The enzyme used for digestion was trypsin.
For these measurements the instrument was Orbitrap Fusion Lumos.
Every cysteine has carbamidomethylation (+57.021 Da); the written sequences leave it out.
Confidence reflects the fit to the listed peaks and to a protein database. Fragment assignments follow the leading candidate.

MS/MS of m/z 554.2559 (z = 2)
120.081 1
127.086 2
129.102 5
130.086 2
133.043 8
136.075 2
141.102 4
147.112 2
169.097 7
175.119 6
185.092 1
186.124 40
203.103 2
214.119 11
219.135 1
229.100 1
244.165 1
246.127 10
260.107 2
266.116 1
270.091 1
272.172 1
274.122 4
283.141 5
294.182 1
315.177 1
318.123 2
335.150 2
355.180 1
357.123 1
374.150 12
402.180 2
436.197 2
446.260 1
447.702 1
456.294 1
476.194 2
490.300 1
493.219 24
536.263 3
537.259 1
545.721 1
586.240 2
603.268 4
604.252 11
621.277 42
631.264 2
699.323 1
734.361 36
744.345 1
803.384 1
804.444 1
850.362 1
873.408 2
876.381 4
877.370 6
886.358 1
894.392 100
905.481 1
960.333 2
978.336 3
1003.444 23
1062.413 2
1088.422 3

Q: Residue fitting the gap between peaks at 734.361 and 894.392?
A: Spacing 160.031 -> cysteine (C) with carbamidomethylation, residue mass 160.031.

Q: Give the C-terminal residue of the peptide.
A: Arginine, R.

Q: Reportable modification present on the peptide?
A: Negative.

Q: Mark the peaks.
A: 175.119 = y1 +R, 335.150 = y2 +C, 436.197 = y3 +T, 493.219 = y4 +G, 621.277 = y5 +Q, 734.361 = y6 +I, 894.392 = y7 +C, 447.702 = y7^2, 214.119 = b2 +NV, 374.150 = b3 +C, 318.123 = y2-NH3, 476.194 = y4-NH3, 603.268 = y5-H2O, 604.252 = y5-NH3, 876.381 = y7-H2O, 877.370 = y7-NH3, 357.123 = b3-NH3, 186.124 = a2, 246.127 = CI-CO internal, 260.107 = VC internal, 274.122 = CI internal, 402.180 = CIQ internal, 133.043 = imm C(cam)

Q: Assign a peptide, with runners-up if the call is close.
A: NVCIQGTCR
How sure: secure

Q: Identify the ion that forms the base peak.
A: The m/z 894.392 peak is y7, meaning the last 7 residues (CIQGTCR), charge 1+.

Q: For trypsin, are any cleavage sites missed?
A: Zero missed sites.